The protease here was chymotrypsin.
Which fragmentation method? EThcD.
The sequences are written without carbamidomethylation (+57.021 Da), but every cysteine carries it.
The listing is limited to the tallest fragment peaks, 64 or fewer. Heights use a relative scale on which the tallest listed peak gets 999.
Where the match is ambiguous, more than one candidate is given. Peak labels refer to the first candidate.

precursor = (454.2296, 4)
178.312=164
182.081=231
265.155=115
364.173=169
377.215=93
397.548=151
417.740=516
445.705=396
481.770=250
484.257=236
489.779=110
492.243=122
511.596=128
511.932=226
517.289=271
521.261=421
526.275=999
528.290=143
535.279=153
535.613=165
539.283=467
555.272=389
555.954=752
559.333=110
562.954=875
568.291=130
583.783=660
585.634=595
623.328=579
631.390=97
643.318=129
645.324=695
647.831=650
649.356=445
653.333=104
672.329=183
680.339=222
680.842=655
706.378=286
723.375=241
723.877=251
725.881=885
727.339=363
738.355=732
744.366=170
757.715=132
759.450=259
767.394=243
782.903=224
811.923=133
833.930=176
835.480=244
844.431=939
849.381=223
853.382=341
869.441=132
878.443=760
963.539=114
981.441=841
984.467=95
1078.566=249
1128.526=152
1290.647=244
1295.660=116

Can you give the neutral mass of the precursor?
The m/z less the proton mass (1.00728), all multiplied by 4, is 1812.889 Da.

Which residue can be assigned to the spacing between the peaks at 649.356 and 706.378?
The difference is 57.022, which corresponds to glycine (G), residue mass 57.021.

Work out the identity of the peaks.
y8(2+) = 489.779, y10(3+) +PD = 397.548, y11(2+) +D = 653.333, y15(3+) = 568.291, z4 = 521.261, z5 +K = 649.356, z6 +G = 706.378, z7(2+) +K = 417.740, z8(2+) +Q = 481.770, z9(2+) +D = 539.283, z11(2+) +DP = 645.324, z12(2+) +R = 723.375, z13(3+) +S = 511.596, z15(3+) +GP = 562.954, c5 = 526.275, c7 +DP = 738.355, c8 +D = 853.382, c9 +Q = 981.441, c10(2+) +K = 555.272, c11(2+) +G = 583.783, c12(2+) +K = 647.831, c13(2+) +R = 725.881, c13(3+) = 484.257, c14(2+) +N = 782.903, c15(3+) +T = 555.954, z7+H = 835.480, z8+H = 963.539, z9+H = 1078.566, z11+H = 1290.647, z13(3+)+i = 511.932, z12(2+)+i = 723.877

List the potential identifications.
* (pyro)-QGPSRDPDQKGKRNTF | 99%

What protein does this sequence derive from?
Nidogen-1 (NID1, P14543), residues 164 to 179.

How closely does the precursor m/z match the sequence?
The computed m/z is 454.2290; the error is therefore +1.4 ppm.